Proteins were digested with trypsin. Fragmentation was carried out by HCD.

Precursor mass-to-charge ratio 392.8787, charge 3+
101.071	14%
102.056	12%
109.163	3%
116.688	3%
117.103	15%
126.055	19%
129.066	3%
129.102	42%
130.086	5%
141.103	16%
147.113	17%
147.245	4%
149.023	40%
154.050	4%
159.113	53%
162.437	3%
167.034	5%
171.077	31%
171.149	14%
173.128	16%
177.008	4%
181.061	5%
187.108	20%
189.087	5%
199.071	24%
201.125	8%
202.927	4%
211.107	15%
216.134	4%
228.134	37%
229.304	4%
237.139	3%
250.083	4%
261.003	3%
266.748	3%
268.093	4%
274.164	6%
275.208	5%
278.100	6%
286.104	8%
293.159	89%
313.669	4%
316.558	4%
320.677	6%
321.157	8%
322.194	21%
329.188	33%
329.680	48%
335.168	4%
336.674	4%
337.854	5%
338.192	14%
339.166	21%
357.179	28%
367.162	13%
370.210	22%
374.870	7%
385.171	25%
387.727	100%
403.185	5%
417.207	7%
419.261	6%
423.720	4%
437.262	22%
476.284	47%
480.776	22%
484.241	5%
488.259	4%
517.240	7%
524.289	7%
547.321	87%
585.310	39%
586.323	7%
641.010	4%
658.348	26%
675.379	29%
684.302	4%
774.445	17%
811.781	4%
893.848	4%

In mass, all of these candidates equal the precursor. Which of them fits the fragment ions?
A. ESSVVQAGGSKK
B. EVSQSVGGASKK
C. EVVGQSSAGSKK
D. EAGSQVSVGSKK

A (ESSVVQAGGSKK).

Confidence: very strong
Peaks accounted for:
| m/z | ion |
|---|---|
| 101.07 | imm Q |
| 102.06 | a1 |
| 129.07 | AG internal |
| 129.10 | y1-H2O |
| 130.09 | y1-NH3 |
| 147.11 | y1 |
| 159.11 | SV-CO internal |
| 187.11 | SV internal |
| 189.09 | a2 |
| 199.07 | b2-H2O |
| 216.13 | SK internal |
| 228.13 | VQ internal |
| 274.16 | y6++ |
| 275.21 | y2 |
| 286.10 | b3-H2O |
| 329.19 | y7-H2O++ |
| 329.68 | y7-NH3++ |
| 338.19 | y7++ |
| 385.17 | b4-H2O |
| 387.73 | y8++ |
| 403.19 | b4 |
| 419.26 | y4 |
| 437.26 | y9++ |
| 476.28 | y5 |
| 480.78 | y10++ |
| 484.24 | b5-H2O |
| 524.29 | y11++ |
| 547.32 | y6 |
| 658.35 | y7-NH3 |
| 675.38 | y7 |
| 774.45 | y8 |